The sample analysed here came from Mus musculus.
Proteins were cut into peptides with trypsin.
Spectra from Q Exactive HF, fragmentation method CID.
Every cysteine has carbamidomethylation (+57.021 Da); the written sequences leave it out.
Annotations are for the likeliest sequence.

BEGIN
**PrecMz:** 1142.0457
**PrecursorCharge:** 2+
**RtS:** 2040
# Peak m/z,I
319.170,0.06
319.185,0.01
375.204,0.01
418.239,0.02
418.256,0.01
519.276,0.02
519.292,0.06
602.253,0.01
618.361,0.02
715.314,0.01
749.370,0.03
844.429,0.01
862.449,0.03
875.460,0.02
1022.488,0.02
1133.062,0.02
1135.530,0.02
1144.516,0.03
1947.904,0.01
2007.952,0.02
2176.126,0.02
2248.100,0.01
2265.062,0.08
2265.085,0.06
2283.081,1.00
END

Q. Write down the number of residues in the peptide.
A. Peptide length = 19 residues.

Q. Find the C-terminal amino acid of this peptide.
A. Arginine, R.

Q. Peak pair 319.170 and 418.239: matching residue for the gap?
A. Taking the difference yields 99.069, in agreement with valine (V), residue mass 99.068.

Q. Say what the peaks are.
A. y3 +GSR (319.17); y4 +V (418.24); y5 +T (519.29); y6 +V (618.36); y8 +QE (875.46); y17 (2007.95); b3 +QFV (375.20); b6 +TCI (749.37); b7 +L (862.45); b8 +C (1022.49); b7-H2O (844.43); b16-NH3 (1947.90); prec (2283.08)

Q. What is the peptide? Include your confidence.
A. QFVTCILCQEEQEVTVGSR - 99%